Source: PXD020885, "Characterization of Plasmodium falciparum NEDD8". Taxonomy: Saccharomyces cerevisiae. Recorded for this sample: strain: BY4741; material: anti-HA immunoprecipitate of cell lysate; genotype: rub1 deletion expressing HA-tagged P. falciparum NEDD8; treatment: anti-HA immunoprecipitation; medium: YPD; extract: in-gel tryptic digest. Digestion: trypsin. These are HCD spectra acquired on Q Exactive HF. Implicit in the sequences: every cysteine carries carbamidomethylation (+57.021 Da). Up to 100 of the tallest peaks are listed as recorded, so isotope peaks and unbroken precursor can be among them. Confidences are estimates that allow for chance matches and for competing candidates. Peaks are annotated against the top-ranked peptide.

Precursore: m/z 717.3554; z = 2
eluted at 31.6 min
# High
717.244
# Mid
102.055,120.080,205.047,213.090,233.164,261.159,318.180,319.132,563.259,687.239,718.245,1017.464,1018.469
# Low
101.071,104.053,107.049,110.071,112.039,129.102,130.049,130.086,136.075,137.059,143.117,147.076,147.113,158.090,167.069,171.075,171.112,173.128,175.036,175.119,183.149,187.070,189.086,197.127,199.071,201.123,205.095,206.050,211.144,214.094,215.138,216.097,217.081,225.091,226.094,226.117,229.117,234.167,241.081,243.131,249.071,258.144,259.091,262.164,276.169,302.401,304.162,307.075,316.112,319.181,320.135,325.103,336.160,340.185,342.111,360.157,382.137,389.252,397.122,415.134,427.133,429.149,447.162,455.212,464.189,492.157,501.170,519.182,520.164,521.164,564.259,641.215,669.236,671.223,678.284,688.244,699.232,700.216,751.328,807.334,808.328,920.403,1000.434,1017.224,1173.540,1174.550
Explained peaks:
ion	m/z
y1 +R	175.12
y2 +E	304.16
y3 +C	464.19
y4 +V	563.26
y5 +D	678.28
y6 +E	807.33
y7 +L	920.40
y8 +P	1017.46
y10 +GV	1173.54
b2 +IF	261.16
b3 +G	318.18
y1-NH3	158.09
y3-NH3	447.16
y8-NH3	1000.43
a2	233.16
PLE internal	340.19
PLED internal	455.21
E immonium	102.06
F immonium	120.08
a2+i	234.17
b2+i	262.16
b3+i	319.18
y4+i	564.26
y8+i	1018.47
y10+i	1174.55
Putative IDs:
1. IFGVPLEDVCER: 99%
Mods: only the fixed ones
Explained intensity: 30%
Bonds covered: 10 of 11
Protein: GTPase-activating protein BEM2/IPL2 (BEM2, P39960)
Protein positions: 1964-1975
Measured neutral mass: 1432.696 Da
Residues the ladder does not order: I1-F2